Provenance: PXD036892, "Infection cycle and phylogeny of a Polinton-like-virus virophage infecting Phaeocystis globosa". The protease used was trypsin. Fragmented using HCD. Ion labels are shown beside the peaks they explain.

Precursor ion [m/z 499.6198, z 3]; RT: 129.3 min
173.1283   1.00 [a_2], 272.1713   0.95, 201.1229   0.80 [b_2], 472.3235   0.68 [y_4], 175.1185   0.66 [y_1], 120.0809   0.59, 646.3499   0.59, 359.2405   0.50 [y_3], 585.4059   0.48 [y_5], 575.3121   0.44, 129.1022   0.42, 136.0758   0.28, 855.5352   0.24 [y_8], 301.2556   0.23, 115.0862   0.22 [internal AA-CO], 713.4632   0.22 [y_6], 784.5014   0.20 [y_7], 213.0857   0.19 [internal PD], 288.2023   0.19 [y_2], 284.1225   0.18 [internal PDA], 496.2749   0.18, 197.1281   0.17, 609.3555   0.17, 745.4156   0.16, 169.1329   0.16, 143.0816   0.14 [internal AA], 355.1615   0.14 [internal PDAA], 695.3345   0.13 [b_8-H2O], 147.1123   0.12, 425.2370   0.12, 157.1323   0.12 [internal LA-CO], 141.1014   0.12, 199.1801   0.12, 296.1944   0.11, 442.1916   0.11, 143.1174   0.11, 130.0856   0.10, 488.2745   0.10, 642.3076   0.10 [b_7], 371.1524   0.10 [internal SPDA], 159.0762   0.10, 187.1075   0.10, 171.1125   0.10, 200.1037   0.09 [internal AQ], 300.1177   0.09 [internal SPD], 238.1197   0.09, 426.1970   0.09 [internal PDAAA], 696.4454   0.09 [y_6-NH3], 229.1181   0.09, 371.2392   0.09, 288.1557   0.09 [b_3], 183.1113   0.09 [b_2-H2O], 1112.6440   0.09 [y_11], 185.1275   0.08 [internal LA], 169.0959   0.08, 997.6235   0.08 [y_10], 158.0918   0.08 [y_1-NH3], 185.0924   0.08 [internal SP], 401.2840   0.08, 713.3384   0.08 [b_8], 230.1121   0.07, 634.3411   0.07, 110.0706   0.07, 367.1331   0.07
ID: SLSPDAAAAQLLALR (99%)
Molecular formula: C65H113N19O21
Calculated monoisotopic mass: 1495.8358 Da
Explained intensity: 53%
Cleavages seen: 12 of 14
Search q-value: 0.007
Cleavage: one end was not made by the enzyme
Order not fixed by the main ion series: S1-L2